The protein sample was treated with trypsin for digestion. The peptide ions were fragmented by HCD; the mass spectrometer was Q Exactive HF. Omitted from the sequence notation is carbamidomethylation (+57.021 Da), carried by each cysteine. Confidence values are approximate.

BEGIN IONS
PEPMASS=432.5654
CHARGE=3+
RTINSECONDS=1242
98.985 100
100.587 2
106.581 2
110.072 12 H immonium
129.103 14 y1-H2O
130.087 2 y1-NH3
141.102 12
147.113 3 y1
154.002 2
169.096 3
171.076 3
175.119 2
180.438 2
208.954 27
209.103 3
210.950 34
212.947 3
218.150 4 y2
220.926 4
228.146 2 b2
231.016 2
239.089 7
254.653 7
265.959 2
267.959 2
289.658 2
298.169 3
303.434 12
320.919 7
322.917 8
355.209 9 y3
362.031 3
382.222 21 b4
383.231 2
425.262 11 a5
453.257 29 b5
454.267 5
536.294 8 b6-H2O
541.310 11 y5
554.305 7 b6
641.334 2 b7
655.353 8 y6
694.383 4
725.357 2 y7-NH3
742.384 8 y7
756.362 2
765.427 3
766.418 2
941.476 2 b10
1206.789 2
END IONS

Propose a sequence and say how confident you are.
RAPGATSNSVHAK - 99%

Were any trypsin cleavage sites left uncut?
1 skipped, after R1.